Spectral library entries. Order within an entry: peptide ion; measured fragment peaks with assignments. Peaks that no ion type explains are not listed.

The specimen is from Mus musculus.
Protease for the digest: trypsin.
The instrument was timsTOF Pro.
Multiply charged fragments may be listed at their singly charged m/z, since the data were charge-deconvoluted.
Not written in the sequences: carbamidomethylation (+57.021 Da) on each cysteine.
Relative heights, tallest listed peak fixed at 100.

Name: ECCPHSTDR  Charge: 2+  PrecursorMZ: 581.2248
356.67 <5%> <y6 2+>
436.68 <9%> <y7 2+>
478.22 <15%> <y4>
516.70 <10%> <y8 2+>
598.26 <5%> <y5-NH3>
666.21 <3%> <b5-H2O>
684.22 <5%> <b5>
694.32 <9%> <y6-H2O>
712.33 <77%> <y6>
854.29 <4%> <b7-H2O>
872.37 <42%> <y7>
987.33 <10%> <b8>
1161.44 <100%> <prec>
How sure: 99%